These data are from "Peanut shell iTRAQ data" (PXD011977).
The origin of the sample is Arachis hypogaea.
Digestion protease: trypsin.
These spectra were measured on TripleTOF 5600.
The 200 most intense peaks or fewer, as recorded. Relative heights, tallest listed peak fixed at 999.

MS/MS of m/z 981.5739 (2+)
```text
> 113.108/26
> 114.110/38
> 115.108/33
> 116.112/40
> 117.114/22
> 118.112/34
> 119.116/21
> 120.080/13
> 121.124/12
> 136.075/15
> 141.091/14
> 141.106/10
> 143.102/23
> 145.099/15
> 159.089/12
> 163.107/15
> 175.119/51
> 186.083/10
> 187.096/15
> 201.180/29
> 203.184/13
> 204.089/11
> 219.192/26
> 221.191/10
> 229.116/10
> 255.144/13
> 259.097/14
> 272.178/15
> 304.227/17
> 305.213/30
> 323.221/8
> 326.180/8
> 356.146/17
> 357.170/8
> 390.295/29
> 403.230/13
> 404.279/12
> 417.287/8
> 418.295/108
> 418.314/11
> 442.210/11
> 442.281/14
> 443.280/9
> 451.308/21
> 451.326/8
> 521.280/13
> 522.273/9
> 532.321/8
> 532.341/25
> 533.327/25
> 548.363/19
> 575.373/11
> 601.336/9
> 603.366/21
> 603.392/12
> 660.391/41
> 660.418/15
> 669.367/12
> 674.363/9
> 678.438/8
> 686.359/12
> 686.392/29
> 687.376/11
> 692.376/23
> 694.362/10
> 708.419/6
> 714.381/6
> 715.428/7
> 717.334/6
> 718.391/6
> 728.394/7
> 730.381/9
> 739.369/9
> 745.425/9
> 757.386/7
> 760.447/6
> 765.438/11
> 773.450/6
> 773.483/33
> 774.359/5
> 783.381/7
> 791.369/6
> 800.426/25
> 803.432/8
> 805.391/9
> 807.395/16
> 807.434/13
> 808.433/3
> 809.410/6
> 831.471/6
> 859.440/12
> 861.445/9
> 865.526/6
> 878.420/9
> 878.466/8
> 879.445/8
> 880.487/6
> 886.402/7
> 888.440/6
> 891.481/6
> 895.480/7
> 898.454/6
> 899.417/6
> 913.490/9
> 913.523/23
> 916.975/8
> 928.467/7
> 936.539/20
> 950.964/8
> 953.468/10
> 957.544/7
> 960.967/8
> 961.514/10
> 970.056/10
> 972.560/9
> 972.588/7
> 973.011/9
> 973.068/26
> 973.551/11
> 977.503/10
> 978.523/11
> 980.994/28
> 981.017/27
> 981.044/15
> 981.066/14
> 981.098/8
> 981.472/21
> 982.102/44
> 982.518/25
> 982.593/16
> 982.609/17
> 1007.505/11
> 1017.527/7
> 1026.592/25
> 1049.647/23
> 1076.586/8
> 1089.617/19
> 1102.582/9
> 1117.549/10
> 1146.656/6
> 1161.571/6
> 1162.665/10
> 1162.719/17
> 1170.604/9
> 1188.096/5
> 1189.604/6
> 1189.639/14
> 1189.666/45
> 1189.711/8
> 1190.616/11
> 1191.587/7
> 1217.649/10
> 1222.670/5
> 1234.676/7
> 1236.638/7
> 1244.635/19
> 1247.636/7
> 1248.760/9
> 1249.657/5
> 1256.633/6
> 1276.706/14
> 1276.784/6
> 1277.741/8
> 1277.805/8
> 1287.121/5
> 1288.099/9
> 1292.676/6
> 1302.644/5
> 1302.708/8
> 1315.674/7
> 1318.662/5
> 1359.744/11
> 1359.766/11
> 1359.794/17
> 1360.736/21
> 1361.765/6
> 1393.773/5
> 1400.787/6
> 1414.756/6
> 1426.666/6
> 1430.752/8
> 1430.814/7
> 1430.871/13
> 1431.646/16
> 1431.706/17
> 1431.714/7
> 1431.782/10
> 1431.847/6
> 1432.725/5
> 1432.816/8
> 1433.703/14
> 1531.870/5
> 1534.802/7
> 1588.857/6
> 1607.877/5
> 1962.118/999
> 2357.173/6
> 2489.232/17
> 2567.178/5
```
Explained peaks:
m/z 113.108: reporter ion
m/z 114.110: reporter ion
m/z 115.108: reporter ion
m/z 116.112: reporter ion
m/z 117.114: reporter ion
m/z 118.112: reporter ion
m/z 119.116: reporter ion
m/z 136.075: imm. Y
m/z 175.119: y1
m/z 305.213: cleaved tag
m/z 390.295: a1
m/z 403.230: y3
m/z 418.295: b1
m/z 532.341: b2
m/z 575.373: a3
m/z 603.366: b3
m/z 660.391: b4
m/z 669.367: y6-NH3
m/z 686.392: y6
m/z 773.483: b5
m/z 800.426: y7
m/z 913.523: y8
m/z 936.539: b6
m/z 972.560: precursor-H2O^2+
m/z 973.068: precursor-NH3^2+
m/z 1026.592: y9
m/z 1049.647: b7
m/z 1162.719: b8
m/z 1189.666: y10
m/z 1359.766: y12
m/z 1430.814: y13
Best match: [+304.2054]-INAGIYLLNPSVLDR
Assignment confidence: high
Other candidates: none
Precursor error: +4.1 ppm
Matched intensity: 24%
Bonds covered: 11 of 14
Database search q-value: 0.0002
Protein: mannose-1-phosphate guanylyltransferase (Ahy_A07g032032, A0A444YCY5)
Organism: Arachis hypogaea
Stretches of unproven order: P10-V12, L13-D14